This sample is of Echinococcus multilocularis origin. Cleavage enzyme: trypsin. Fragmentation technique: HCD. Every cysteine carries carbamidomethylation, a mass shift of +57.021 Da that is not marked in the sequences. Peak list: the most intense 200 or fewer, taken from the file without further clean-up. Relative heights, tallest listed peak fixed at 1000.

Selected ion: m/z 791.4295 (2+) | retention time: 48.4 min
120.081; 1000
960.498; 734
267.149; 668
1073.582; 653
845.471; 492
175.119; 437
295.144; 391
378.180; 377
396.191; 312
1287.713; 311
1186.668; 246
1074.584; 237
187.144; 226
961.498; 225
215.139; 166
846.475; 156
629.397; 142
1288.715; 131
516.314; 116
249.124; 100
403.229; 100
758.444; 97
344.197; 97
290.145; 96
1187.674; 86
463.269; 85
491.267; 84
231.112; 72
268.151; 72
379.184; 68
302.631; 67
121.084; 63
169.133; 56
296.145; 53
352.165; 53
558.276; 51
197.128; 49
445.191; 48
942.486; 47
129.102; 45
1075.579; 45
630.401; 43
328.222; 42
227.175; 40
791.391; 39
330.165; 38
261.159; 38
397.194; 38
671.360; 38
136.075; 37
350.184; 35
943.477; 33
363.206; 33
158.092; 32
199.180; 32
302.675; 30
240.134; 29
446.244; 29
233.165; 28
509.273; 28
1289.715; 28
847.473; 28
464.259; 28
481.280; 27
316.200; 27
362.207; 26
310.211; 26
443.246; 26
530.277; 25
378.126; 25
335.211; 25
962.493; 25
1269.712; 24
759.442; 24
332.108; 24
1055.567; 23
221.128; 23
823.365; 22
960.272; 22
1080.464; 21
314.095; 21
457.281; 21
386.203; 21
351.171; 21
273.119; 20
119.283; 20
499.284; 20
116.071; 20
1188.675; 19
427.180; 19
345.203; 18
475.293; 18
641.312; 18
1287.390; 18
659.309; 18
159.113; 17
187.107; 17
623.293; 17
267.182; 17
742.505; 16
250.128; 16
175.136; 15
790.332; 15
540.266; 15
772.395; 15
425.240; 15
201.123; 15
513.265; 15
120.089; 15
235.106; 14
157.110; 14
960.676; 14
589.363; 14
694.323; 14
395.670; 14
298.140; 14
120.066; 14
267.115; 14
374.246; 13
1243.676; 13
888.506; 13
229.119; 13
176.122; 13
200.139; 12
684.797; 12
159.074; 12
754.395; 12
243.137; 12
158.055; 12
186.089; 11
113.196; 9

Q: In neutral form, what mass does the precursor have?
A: The calculation (m/z − 1.00728) × 2 returns 1580.844 Da.

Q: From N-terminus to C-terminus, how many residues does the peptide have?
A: Residues: 13.

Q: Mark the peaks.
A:
- y1, 175.12
- y2, 290.15
- y3, 403.23
- y4, 516.31
- y5, 629.40
- y6, 758.44
- y7, 845.47
- y8, 960.50
- y9, 1073.58
- y10, 1186.67
- y11, 1287.71
- b2, 295.14
- b3, 396.19
- b4, 509.27
- y1-H2O, 157.11
- y1-NH3, 158.09
- y2-NH3, 273.12
- y3-NH3, 386.20
- y4-NH3, 499.28
- y8-H2O, 942.49
- y8-NH3, 943.48
- y9-H2O, 1055.57
- y11-H2O, 1269.71
- b3-H2O, 378.18
- b4-H2O, 491.27
- a2, 267.15
- a4, 481.28
- TL-CO internal, 187.14
- TL-H2O internal, 197.13
- LL-CO internal, 199.18
- LD-CO internal, 201.12
- TL internal, 215.14
- FT-CO internal, 221.13
- LL internal, 227.18
- LD internal, 229.12
- FT-H2O internal, 231.11
- FT internal, 249.12
- TLL-H2O internal, 310.21
- DSE-H2O internal, 314.10
- TLL internal, 328.22
- SEL internal, 330.17
- DSE internal, 332.11
- FTL-H2O internal, 344.20
- FTL internal, 362.21
- TLLD internal, 443.25
- LDSE internal, 445.19
- FTLL internal, 475.29
- F immonium, 120.08
- F immonium 13C, 121.08
- y1 13C, 176.12
- FT internal 13C, 250.13
- a2 13C, 268.15
- b2 13C, 296.15
- FTL-H2O internal 13C, 345.20
- b3-H2O 13C, 379.18
- b3 13C, 397.19
- y5 13C, 630.40
- y6 13C, 759.44
- y7 13C, 846.48
- y7 13C2, 847.47
- y8 13C, 961.50
- y8 13C2, 962.49
- y9 13C, 1074.58
- y9 13C2, 1075.58
- y10 13C, 1187.67
- y10 13C2, 1188.68
- y11 13C, 1288.72
- y11 13C2, 1289.72

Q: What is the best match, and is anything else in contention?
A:
1. FFTLLDSELLLDR | 0.99

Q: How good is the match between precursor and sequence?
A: -0.4 ppm, based on a calculated m/z of 791.4298.